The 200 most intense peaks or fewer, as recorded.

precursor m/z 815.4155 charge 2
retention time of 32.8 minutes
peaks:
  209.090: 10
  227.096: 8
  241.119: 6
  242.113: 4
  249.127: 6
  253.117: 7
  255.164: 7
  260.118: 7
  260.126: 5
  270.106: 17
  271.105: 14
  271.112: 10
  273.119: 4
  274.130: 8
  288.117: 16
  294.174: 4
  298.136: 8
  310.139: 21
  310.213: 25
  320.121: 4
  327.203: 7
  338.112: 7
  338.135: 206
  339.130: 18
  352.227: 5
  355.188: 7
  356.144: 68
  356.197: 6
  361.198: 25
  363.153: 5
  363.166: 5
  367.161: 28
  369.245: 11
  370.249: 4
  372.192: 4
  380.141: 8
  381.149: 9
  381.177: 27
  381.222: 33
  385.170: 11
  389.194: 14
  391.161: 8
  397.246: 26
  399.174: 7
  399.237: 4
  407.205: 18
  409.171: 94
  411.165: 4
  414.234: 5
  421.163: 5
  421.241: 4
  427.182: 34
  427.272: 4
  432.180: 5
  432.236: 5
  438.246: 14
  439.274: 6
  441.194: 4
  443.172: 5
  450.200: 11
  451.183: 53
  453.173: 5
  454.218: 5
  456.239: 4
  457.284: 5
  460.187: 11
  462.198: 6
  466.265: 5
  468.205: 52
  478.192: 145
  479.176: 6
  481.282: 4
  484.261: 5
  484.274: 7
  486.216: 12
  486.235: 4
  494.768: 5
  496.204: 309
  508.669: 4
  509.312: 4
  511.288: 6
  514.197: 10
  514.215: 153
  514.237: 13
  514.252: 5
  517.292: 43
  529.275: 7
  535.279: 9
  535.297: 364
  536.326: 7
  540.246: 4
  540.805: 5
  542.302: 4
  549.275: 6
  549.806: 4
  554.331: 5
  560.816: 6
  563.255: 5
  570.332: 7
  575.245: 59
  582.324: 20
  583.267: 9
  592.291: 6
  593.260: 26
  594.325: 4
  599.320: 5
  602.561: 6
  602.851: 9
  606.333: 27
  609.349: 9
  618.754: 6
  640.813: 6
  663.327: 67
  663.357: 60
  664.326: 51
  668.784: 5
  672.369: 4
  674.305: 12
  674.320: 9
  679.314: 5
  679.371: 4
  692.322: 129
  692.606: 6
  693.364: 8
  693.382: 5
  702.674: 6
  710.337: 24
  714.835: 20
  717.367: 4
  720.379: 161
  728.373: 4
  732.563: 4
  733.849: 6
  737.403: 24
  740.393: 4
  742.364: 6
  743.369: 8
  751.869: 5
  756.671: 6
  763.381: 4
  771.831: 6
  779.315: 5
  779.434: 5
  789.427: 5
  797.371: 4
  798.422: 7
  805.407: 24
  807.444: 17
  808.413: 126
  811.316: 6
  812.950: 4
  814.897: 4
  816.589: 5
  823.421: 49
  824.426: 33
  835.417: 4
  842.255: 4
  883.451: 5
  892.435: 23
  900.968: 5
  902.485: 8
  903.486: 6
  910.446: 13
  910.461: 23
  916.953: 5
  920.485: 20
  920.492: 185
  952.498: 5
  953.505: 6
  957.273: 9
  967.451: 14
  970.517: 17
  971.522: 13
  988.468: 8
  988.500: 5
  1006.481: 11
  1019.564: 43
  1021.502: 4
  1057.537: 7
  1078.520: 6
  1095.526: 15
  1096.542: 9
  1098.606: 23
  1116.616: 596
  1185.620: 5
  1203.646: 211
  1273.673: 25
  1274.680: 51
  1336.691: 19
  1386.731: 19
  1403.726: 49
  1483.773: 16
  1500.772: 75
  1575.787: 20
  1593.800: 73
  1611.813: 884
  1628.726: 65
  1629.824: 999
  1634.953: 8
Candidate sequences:
1. EPEASPVLSGGAPGPHK | high
Elemental formula: C71H112N20O24
Taxon: Caulobacter vibrioides
Cleavage: one end was not made by the enzyme
Order not fixed by the main ion series: P15-H16
Ions assigned: b2-18 at 209.090 | int(EAS-18) at 270.106 | int(SGGA) at 273.119 | int(EAS) at 288.117 | int(PVL) at 310.213 | b3-18 at 338.135 | b3 at 356.144 | y3 at 381.222 | int(PEAS) at 385.170 | int(PGPH) at 389.194 | int(SPVL) at 397.246 | b4-18 at 409.171 | b4 at 427.182 | y4 at 438.246 | a5 at 486.216 | b5-18 at 496.204 | int(PVLSGG) at 511.288 | b5 at 514.215 | y5 at 535.297 | y12-18^2+ at 549.806 | b6-18 at 593.260 | y6 at 606.333 | y7 at 663.357 | b7-18 at 692.322 | y15-18^2+ at 693.364 | b7 at 710.337 | y8 at 720.379 | b16^2+ at 742.364 | b8-18 at 805.407 | b8 at 823.421 | b8 M+1 at 824.426 | b9-18 at 892.435 | y10-18 at 902.485 | y10-18 M+1 at 903.486 | b9 at 910.446 | y10 at 920.492 | b11-18 at 1006.481 | y11 at 1019.564 | b12 at 1095.526 | y12-18 at 1098.606 | y12 at 1116.616 | y13-18 at 1185.620 | y13 at 1203.646 | y14 at 1274.680 | y15 at 1403.726 | y16 at 1500.772 | prec at 1629.824

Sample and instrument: Organism: Caulobacter vibrioides NA1000. Recorded for this sample: strain: NA1000; material: whole cells. Protease: trypsin. Measurements were performed with timsTOF Pro as the instrument.